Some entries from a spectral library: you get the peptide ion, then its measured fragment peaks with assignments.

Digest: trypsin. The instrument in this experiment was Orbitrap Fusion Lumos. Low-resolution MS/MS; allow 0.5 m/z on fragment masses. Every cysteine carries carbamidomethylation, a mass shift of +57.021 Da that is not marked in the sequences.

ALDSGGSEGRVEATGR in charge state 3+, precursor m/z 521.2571
157.10	8	a2 or y1-H2O
185.15	4	b2
300.20	2	b3
301.29	4	?
404.34	2	?
423.36	3	y8 2+
487.90	1	?
513.27	2	?
531.49	2	?
560.01	7	y11 2+
580.35	1	?
588.56	20	y12 2+
623.07	2	y13-H2O 2+
632.10	42	y13 2+
671.56	1	?
680.59	12	y14-H2O 2+
684.12	2	?
689.60	100	y14 2+
715.42	1	?
743.38	3	?
746.21	3	y15 2+
828.44	2	y8-NH3
835.48	2	?
845.43	1	y8
906.53	2	?
Est. probability: 99%